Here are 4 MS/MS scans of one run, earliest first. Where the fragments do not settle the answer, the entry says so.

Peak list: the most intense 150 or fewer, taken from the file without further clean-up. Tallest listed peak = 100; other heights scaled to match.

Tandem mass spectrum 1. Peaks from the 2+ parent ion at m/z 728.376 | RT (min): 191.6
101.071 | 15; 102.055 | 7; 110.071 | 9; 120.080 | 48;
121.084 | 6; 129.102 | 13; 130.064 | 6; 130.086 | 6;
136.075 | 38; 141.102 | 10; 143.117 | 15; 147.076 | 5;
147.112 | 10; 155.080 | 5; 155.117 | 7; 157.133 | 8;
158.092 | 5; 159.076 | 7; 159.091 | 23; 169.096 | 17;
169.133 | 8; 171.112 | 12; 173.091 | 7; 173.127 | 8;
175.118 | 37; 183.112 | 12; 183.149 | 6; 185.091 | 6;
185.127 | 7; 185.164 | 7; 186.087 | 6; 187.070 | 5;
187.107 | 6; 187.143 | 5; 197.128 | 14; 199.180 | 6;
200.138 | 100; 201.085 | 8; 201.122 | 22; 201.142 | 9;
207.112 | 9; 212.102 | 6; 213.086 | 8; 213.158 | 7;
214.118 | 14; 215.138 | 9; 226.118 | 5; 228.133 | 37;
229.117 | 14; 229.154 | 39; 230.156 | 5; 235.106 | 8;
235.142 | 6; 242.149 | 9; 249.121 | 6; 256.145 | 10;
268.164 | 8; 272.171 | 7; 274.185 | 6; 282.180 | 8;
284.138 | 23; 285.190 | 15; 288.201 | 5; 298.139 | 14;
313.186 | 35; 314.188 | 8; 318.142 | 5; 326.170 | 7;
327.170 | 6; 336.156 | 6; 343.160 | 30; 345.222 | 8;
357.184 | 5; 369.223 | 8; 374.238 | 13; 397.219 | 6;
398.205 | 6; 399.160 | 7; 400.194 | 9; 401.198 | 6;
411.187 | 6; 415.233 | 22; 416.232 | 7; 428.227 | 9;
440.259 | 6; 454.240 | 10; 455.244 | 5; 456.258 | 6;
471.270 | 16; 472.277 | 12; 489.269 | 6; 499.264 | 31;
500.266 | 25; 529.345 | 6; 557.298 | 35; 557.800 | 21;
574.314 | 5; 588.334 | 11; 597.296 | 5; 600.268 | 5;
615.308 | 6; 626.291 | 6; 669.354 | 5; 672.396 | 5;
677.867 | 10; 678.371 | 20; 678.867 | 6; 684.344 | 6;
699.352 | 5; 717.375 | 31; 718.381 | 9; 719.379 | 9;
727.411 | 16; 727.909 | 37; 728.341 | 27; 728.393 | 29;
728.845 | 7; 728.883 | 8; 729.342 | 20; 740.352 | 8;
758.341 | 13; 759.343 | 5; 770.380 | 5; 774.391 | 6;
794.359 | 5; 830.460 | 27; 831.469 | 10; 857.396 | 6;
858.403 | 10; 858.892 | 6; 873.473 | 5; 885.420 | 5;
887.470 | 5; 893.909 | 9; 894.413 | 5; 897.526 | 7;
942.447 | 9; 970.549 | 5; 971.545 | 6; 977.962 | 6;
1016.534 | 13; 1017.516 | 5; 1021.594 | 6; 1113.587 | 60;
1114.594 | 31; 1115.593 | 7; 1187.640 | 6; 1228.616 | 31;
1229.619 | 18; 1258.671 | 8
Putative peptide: [+57.0215]-GLDPWIEVDGGIK
Reliability: 0.70
Neutral mass: 1454.737 Da
Labelled peaks:
m/z 200.14: a2+
m/z 1113.59: y10+
m/z 228.13: b2+
m/z 557.30: y10++
m/z 1228.62: y11+
m/z 717.38: y7+
m/z 1114.59: y10+ isotope
m/z 343.16: b3+
m/z 830.46: y8+
m/z 159.09: immonium W
m/z 557.80: y10++ isotope
m/z 1229.62: y11+ isotope
m/z 129.10: y1-H2O+
m/z 374.24: y4+
m/z 1016.53: y9+
m/z 588.33: y6+
m/z 147.11: y1+
m/z 831.47: y8+ isotope
m/z 718.38: y7+ isotope
m/z 201.14: a2+ isotope
m/z 102.06: immonium E
m/z 1115.59: y10+ 2nd isotope
m/z 326.17: int LDP
m/z 489.27: y5+
m/z 397.22: int PWI
m/z 626.29: b5+
m/z 130.09: y1-NH3+

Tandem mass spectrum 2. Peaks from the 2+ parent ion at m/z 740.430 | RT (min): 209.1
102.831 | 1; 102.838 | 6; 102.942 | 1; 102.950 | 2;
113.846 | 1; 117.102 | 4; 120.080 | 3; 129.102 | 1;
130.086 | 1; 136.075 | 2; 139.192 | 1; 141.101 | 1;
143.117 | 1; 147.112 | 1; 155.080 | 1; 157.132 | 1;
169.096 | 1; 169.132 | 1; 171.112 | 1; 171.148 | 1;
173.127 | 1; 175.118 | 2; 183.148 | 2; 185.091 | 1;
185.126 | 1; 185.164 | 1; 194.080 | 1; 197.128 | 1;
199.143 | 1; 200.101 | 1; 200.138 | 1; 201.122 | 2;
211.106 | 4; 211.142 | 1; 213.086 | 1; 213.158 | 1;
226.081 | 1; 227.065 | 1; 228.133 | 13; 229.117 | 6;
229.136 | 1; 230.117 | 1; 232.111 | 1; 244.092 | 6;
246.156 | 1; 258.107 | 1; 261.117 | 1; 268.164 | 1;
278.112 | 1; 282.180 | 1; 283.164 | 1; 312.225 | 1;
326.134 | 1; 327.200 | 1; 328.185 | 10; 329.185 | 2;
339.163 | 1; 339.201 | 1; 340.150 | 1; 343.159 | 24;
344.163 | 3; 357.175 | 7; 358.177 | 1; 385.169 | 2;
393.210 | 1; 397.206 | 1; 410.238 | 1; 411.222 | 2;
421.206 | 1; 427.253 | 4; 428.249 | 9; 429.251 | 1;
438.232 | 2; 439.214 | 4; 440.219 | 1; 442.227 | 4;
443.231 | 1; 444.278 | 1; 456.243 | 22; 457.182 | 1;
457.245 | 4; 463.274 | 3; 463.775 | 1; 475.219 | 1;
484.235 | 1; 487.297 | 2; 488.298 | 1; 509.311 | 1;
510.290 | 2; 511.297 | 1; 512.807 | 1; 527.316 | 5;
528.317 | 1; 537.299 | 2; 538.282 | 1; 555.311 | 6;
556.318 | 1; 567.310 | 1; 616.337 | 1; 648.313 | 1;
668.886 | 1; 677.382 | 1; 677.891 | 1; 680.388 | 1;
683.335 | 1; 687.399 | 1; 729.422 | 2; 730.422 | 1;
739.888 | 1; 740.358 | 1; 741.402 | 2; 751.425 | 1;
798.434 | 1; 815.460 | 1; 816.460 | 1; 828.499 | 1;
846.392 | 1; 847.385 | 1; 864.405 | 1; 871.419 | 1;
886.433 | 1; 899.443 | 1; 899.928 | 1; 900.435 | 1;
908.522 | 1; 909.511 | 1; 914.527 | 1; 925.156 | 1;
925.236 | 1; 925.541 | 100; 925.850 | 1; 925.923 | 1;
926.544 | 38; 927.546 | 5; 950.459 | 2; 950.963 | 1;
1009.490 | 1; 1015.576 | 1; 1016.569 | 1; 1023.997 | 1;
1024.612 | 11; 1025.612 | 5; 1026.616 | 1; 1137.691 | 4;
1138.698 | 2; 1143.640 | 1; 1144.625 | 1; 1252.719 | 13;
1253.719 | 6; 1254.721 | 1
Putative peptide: VQDLVPVLEQIAR
Reliability: 0.99
Intensity explained: 81%
Neutral mass: 1478.845 Da
Labelled peaks:
m/z 925.54: y8+
m/z 926.54: y8+ isotope
m/z 343.16: b3+
m/z 456.24: b4+
m/z 1252.72: y11+
m/z 228.13: b2+
m/z 1024.61: y9+
m/z 328.19: int DLV
m/z 428.25: a4+
m/z 357.18: int QDL
m/z 1253.72: y11+ isotope
m/z 229.12: int DL
m/z 244.09: int QD
m/z 555.31: b5+
m/z 527.32: a5+
m/z 927.55: y8+ 2nd isotope
m/z 1025.61: y9+ isotope
m/z 442.23: int EQIA
m/z 457.25: b4+ isotope
m/z 439.21: b4-NH3+
m/z 211.11: b2-NH3+
m/z 1137.69: y10+
m/z 463.27: y8++
m/z 344.16: b3+ isotope
m/z 175.12: y1+
m/z 201.12: int DL-CO
m/z 729.42: y6+
m/z 487.30: y4+
m/z 1138.70: y10+ isotope
m/z 329.19: int DLV isotope
m/z 438.23: b4-H2O+
m/z 537.30: b5-H2O+
m/z 616.34: y5+
m/z 326.13: b3-NH3+
m/z 908.52: y8-NH3+
m/z 213.16: int LV
m/z 429.25: a4+ isotope
m/z 556.32: b5+ isotope
m/z 1254.72: y11+ 2nd isotope
m/z 197.13: int VP
m/z 463.78: y8++ isotope
m/z 528.32: a5+ isotope
m/z 185.16: int LV-CO
m/z 200.14: a2+
m/z 538.28: b5-NH3+
m/z 229.14: b2+ isotope
m/z 246.16: y2+
m/z 358.18: int QDL isotope
m/z 440.22: b4-NH3+ isotope
m/z 567.31: int PVLEQ
m/z 1026.62: y9+ 2nd isotope
m/z 730.42: y6+ isotope
m/z 751.43: b7+
m/z 443.23: int EQIA isotope
m/z 157.13: int IA-CO
m/z 185.13: int IA
m/z 169.13: int VP-CO
m/z 258.11: int EQ
m/z 512.81: y9++
m/z 488.30: y4+ isotope

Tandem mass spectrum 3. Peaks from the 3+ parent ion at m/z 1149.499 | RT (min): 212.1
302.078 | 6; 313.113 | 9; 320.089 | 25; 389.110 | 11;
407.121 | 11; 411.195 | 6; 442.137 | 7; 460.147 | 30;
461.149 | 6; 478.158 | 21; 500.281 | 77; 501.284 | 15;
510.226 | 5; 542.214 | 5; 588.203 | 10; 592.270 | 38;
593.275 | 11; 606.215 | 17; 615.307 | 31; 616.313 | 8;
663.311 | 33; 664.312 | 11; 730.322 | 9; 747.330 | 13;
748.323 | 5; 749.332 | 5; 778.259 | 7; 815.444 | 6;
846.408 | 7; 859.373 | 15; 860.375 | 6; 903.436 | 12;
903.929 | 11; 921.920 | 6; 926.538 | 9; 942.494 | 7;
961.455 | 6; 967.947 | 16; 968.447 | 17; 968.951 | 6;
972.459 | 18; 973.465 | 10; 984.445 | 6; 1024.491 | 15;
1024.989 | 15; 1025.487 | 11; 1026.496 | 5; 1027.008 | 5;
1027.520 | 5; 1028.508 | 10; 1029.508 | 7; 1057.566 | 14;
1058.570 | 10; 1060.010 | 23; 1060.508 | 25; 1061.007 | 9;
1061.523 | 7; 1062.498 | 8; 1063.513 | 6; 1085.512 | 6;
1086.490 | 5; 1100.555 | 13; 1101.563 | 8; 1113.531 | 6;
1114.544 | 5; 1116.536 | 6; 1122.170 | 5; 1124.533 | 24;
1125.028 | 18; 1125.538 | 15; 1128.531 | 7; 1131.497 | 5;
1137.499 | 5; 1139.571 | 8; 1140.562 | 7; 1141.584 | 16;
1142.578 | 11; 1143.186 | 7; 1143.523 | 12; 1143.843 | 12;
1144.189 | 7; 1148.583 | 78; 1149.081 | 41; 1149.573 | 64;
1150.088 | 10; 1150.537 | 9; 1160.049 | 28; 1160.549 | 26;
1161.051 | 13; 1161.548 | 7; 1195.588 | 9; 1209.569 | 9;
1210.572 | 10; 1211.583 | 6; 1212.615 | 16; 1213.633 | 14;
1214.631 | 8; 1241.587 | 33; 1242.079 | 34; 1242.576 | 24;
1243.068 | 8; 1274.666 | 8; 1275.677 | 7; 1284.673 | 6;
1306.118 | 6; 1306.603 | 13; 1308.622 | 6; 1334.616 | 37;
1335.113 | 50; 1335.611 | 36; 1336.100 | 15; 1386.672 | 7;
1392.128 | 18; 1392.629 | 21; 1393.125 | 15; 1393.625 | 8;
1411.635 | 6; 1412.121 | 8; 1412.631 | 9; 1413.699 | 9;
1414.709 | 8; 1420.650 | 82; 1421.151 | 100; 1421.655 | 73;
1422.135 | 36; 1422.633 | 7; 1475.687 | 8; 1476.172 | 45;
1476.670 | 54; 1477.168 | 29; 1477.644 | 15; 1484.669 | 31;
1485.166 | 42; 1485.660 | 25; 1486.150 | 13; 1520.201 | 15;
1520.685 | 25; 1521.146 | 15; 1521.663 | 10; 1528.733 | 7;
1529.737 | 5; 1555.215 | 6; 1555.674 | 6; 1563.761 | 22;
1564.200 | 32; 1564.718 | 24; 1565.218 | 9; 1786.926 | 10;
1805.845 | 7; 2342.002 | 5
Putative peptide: DGMSAQ[+0.9840]ADGEYAEALENYQEALTLEEDPIDR selected as M+2
Reliability: 0.55
Other contenders: DGMSAQADGEYAEALENYQEALTLEEDPIDR selected as M+3 - 0.30
Neutral mass: 3445.475 Da (M+2 peak)
Labelled peaks for the first candidate:
m/z 500.28: y4+
m/z 1335.11: y23++ isotope
m/z 1334.62: y23++
m/z 1335.61: y23++ 2nd isotope
m/z 1242.08: y21++ isotope
m/z 1241.59: y21++
m/z 615.31: y5+
m/z 1160.05: y20++
m/z 1160.55: y20++ isotope
m/z 1060.51: y18++ isotope
m/z 1242.58: y21++ 2nd isotope
m/z 1124.53: y19++
m/z 1060.01: y18++
m/z 1392.63: y24++ isotope
m/z 1392.13: y24++
m/z 1125.03: y19++ isotope
m/z 968.45: y16++ isotope
m/z 967.95: y16++
m/z 1024.99: y17++ isotope
m/z 1024.49: y17++
m/z 1393.13: y24++ 2nd isotope
m/z 501.28: y4+ isotope
m/z 1125.54: y19++ 2nd isotope
m/z 1161.05: y20++ 2nd isotope
m/z 903.44: y15++
m/z 1025.49: y17++ 2nd isotope
m/z 1061.01: y18++ 2nd isotope
m/z 1243.07: y21++ 3rd isotope
m/z 1393.63: y24++ 3rd isotope
m/z 616.31: y5+ isotope
m/z 1805.85: y15+
m/z 1161.55: y20++ 3rd isotope
m/z 846.41: y14++
m/z 1528.73: y13+
m/z 968.95: y16++ 2nd isotope
m/z 1529.74: y13+ isotope

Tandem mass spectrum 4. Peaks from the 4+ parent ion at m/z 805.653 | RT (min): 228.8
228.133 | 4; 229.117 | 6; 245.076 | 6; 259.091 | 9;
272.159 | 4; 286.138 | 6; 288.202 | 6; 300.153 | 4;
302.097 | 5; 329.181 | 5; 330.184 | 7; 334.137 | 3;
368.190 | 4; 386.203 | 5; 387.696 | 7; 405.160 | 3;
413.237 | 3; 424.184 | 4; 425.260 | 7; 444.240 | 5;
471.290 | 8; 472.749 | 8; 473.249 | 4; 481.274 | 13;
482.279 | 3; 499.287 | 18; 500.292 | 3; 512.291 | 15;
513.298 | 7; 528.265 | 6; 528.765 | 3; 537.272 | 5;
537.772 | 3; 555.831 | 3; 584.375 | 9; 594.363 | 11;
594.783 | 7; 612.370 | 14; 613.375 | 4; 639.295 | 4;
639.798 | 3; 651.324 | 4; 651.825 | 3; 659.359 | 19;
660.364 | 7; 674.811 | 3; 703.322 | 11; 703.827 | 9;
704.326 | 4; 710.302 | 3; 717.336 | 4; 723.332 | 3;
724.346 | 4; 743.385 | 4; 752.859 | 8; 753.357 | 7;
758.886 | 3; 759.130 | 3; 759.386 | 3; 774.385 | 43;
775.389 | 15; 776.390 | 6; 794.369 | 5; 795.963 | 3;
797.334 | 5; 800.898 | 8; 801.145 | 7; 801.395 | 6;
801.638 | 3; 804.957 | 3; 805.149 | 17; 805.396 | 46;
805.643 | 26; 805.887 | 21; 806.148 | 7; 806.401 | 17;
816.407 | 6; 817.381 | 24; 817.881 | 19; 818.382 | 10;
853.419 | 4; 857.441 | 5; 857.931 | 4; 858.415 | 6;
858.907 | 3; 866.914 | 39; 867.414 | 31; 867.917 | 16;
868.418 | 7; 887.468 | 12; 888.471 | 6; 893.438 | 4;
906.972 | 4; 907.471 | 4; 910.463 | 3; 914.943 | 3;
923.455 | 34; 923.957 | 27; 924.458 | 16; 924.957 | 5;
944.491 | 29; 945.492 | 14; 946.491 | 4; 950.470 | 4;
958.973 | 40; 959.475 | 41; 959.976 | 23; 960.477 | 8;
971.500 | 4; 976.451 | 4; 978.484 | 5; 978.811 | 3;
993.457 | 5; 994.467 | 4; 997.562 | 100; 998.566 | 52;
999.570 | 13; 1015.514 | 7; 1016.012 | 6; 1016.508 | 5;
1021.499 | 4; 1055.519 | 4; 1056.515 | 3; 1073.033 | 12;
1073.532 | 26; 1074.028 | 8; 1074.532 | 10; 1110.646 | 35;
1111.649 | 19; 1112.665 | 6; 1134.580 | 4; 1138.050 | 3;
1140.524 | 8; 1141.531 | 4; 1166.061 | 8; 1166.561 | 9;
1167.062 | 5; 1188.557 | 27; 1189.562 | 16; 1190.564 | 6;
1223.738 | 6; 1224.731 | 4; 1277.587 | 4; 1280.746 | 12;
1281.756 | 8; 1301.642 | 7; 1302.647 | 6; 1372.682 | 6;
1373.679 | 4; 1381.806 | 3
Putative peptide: DAVDATHSPVFHQVEVLAIDEGLDFSHLR selected as M+2
Reliability: 0.50
Other contenders: DAVDATHSPVFHQVEVLALDEGLDFSHLR selected as M+2 - 0.50
Neutral mass: 3218.583 Da (M+2 peak)
Labelled peaks for the first candidate:
m/z 805.40: precursor++++ isotope
m/z 774.39: y6+
m/z 959.48: b18++ isotope
m/z 958.97: b18++
m/z 866.91: b16++
m/z 923.46: b17++
m/z 867.41: b16++ isotope
m/z 944.49: y8+
m/z 1188.56: y10+
m/z 923.96: b17++ isotope
m/z 805.64: precursor++++ 2nd isotope
m/z 1073.53: y9+
m/z 817.38: b15++
m/z 959.98: b18++ 2nd isotope
m/z 805.89: precursor++++ 3rd isotope
m/z 659.36: y5+
m/z 817.88: b15++ isotope
m/z 805.15: precursor++++
m/z 924.46: b17++ 2nd isotope
m/z 867.92: b16++ 2nd isotope
m/z 1189.56: y10+ isotope
m/z 775.39: y6+ isotope
m/z 512.29: y4+
m/z 945.49: y8+ isotope
m/z 1073.03: b20++
m/z 887.47: y7+
m/z 703.32: b13++
m/z 1074.53: y9+ isotope
m/z 818.38: b15++ 2nd isotope
m/z 703.83: b13++ isotope
m/z 1166.56: b22++ isotope
m/z 752.86: b14++
m/z 800.90: precursor-NH3++++
m/z 960.48: b18++ 3rd isotope
m/z 472.75: y8++
m/z 1140.52: b11+
m/z 1166.06: b22++
m/z 1301.64: y11+
m/z 330.18: y5++
m/z 387.70: y6++
m/z 1015.51: b19++
m/z 868.42: b16++ 3rd isotope
m/z 425.26: y3+
m/z 513.30: y4+ isotope
m/z 801.15: precursor-NH3++++ isotope
m/z 660.36: y5+ isotope
m/z 753.36: b14++ isotope
m/z 594.78: y10++
m/z 528.27: y9-H2O++
m/z 801.40: precursor-NH3++++ 2nd isotope
m/z 1190.56: y10+ 2nd isotope
m/z 1372.68: y12+
m/z 1302.65: y11+ isotope
m/z 245.08: int DE
m/z 1016.01: b19++ isotope
m/z 888.47: y7+ isotope
m/z 229.12: int VE
m/z 286.14: b3+
m/z 776.39: y28++++
m/z 288.20: y2+
m/z 797.33: b8+
m/z 537.27: y9++
m/z 1167.06: b22++ 2nd isotope
m/z 1016.51: b19++ 2nd isotope
m/z 993.46: b10+
m/z 302.10: int DEG
m/z 444.24: y7++
m/z 924.96: b17++ 3rd isotope
m/z 857.44: y15++
m/z 1055.52: y9-H2O+
m/z 300.15: int AID
m/z 651.32: y11++
m/z 639.30: b12++
m/z 1141.53: b11+ isotope
m/z 704.33: b13++ 2nd isotope
m/z 946.49: y8+ 2nd isotope
m/z 1373.68: y12+ isotope
m/z 994.47: b10+ isotope
m/z 228.13: int QV
m/z 950.47: b18-NH3++
m/z 907.47: y16++ isotope
m/z 906.97: y16++
m/z 1277.59: b12+
m/z 743.39: y13++
m/z 473.25: y8++ isotope
m/z 528.77: y9-H2O++ isotope
m/z 639.80: b12++ isotope
m/z 801.64: precursor-NH3++++ 3rd isotope
m/z 537.77: y9++ isotope
m/z 413.24: int EVLA
m/z 651.83: y11++ isotope
m/z 914.94: b17-NH3++
m/z 1056.52: y9-H2O+ isotope
m/z 710.30: b7+

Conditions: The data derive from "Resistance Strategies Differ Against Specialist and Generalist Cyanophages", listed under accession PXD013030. Conditions of this sample: organism: Synechococcus; treatment: cyanophage infection. Enzymatic digestion was performed using trypsin. Run on Q Exactive, fragmented with HCD.